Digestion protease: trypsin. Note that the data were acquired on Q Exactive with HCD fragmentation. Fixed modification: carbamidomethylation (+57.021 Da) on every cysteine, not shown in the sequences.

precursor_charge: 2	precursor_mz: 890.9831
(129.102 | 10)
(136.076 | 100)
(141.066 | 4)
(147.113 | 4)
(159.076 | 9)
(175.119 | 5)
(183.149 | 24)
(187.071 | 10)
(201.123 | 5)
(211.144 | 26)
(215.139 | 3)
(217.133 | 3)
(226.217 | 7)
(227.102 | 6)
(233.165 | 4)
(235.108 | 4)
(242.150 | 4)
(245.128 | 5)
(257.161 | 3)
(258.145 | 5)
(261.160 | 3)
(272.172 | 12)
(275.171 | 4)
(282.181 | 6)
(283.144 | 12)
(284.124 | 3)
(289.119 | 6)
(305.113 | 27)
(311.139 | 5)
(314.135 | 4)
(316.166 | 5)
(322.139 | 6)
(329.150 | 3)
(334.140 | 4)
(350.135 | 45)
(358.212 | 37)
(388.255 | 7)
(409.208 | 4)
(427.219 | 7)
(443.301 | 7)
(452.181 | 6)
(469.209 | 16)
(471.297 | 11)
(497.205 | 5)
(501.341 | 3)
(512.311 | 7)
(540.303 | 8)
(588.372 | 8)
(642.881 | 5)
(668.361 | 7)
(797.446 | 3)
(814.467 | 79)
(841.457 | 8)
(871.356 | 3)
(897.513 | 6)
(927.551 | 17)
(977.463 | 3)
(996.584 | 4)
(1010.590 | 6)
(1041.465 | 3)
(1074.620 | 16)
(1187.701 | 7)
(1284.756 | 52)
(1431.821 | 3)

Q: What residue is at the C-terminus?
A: K (lysine).

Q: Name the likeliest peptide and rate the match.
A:
- N(+0.98)AYFPLFIPESLLQK [98%]

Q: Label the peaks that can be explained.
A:
m/z 129.102: y(1)-H2O+
m/z 136.076: imm Y
m/z 147.113: y(1)+
m/z 159.076: a(2)+
m/z 183.149: internal PL-CO
m/z 187.071: b(2)+
m/z 201.123: internal SL
m/z 211.144: internal PL
m/z 217.133: internal FP-CO
m/z 227.102: internal PE
m/z 233.165: internal LF-CO
m/z 235.108: internal AY
m/z 242.150: internal LQ
m/z 245.128: internal FP
m/z 257.161: y(2)-H2O+
m/z 258.145: y(2)-NH3+
m/z 261.160: internal LF
m/z 275.171: y(2)+
m/z 283.144: internal YF-CO
m/z 311.139: internal YF
m/z 314.135: internal PES
m/z 322.139: a(3)+
m/z 350.135: b(3)+
m/z 358.212: internal FPL
m/z 388.255: y(3)+
m/z 427.219: internal IPES
m/z 469.209: a(4)+
m/z 471.297: internal PLFI
m/z 497.205: b(4)+
m/z 501.341: y(4)+
m/z 540.303: internal PESLL
m/z 588.372: y(5)+
m/z 642.881: y(11)++
m/z 668.361: internal PESLLQ
m/z 797.446: y(7)-NH3+
m/z 814.467: y(7)+
m/z 927.551: y(8)+
m/z 1074.620: y(9)+
m/z 1187.701: y(10)+
m/z 1284.756: y(11)+
m/z 1431.821: y(12)+

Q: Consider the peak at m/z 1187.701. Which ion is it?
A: The peak at m/z 1187.701 belongs to y(10)+, i.e. the last 10 residues (LFIPESLLQK), charge 1+.

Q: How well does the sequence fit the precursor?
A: From the calculated m/z, 890.9796, an error of +3.9 ppm follows.